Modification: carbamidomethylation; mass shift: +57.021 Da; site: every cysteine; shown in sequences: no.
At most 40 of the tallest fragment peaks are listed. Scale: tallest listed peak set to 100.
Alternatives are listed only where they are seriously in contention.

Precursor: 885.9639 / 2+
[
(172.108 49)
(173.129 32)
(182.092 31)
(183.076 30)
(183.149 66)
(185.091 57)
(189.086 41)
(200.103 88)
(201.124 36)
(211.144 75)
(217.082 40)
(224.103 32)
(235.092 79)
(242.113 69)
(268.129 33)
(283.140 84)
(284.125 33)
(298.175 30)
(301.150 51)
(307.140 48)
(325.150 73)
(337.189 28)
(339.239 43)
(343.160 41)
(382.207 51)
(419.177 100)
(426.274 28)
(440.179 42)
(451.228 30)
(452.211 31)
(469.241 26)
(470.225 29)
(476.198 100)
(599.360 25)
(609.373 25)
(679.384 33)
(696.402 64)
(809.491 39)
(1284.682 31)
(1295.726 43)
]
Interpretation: QATVSPLKNGVSIGPSTD
Match probability: 90%
Runners-up: none close
Calculated monoisotopic mass: 1769.9159 Da; Error: -1.5 ppm; Share of listed intensity explained: 76%; From protein: Glycoside hydrolase family 1 protein (25488733, A0A072UU47); Precursor neutral mass: 1769.913 Da; Residues the ladder does not order: Q1-A2, V4-S5, P6-I13, P15-S16, T17-D18
Fragment matches:
172.108 a(2)
173.129 int. TV-CO
182.092 b(2)-H2O
183.076 b(2)-NH3
183.149 int. PL-CO
185.091 int. SP
189.086 int. ST
200.103 b(2)
201.124 int. TV
211.144 int. PL
217.082 y(2)-H2O
224.103 int. GPS-H2O
235.092 y(2)
242.113 int. GPS
283.140 b(3)-H2O
284.125 b(3)-NH3
298.175 int. SPL
301.150 b(3)
339.239 int. PLK
343.160 int. GPST
382.207 b(4)-H2O
419.177 y(4)
426.274 int. SPLK
469.241 b(5)-H2O
470.225 b(5)-NH3
476.198 y(5)
609.373 int. PLKNGV
1284.682 y(13)
1295.726 b(13)

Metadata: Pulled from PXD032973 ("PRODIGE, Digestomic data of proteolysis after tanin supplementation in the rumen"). Material from Medicago x varia was analysed. Peptides from in vitro digestion extracted as in published meat-digestion protocol; identification by high-resolution LC-MS/MS (LTQ Orbitrap Velos, Q Exactive HF), label-free quantitation of peptidomic and proteomic data. These are peptides measured without any protease digest.